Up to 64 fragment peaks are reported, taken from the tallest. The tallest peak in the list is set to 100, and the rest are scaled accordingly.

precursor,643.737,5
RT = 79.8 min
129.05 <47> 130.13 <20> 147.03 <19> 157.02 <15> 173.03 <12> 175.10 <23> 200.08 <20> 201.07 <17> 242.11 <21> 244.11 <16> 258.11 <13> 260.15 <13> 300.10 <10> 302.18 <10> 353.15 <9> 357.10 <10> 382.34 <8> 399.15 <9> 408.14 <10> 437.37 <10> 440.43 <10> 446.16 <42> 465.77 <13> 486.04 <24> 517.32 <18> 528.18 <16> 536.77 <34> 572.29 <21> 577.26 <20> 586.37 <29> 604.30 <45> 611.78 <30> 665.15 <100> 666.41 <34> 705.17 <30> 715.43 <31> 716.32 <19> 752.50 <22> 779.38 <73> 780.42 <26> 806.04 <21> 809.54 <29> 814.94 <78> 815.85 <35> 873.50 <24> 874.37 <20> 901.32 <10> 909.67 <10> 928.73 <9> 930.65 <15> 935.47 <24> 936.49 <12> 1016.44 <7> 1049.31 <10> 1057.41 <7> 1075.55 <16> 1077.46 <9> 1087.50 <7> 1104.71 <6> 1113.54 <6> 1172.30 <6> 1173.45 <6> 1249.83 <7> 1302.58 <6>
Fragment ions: 147.03 -> b2²⁺; 157.02 -> y1-H2O; 175.10 -> y1; 353.15 -> y7²⁺; 446.16 -> y4; 517.32 -> y5; 536.77 -> b8²⁺; 572.29 -> b9²⁺; 586.37 -> y6-H2O; 604.30 -> y6; 665.15 -> b11²⁺; 779.38 -> b13²⁺; 806.04 -> b14-H2O²⁺; 814.94 -> b14²⁺; 935.47 -> b7 or b16²⁺; 1057.41 -> y10-H2O; 1075.55 -> y10
First choice: YERELMLHAADVEALQAAKEQLTSASAIR
Chance of being right: 90%
Other candidates: nothing close
Modifications: none
Formula: C138H228N40O46S
Monoisotopic mass: 3213.6452 Da
Explained intensity: 43%
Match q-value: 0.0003
Measured neutral mass: 3213.649 Da
Order not shown by the fragments: Y1-E2, R3-H8, A10-D11, V12-E13, L15-K19, E20-L22, S26-I28

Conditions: The sample comes from Xenopus laevis. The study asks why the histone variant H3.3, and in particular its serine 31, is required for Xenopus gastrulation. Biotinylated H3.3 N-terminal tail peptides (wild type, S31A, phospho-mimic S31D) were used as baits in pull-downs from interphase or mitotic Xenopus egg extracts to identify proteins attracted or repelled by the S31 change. Experimental condition: material: egg extract; extract: biotinylated H3.3 N-terminal tail peptide pull-down, streptavidin beads. Protein digestion was performed with trypsin. The fragmentation method was HCD, and the measurements were made on Orbitrap Fusion. Low-resolution MS/MS; allow 0.5 m/z on fragment masses.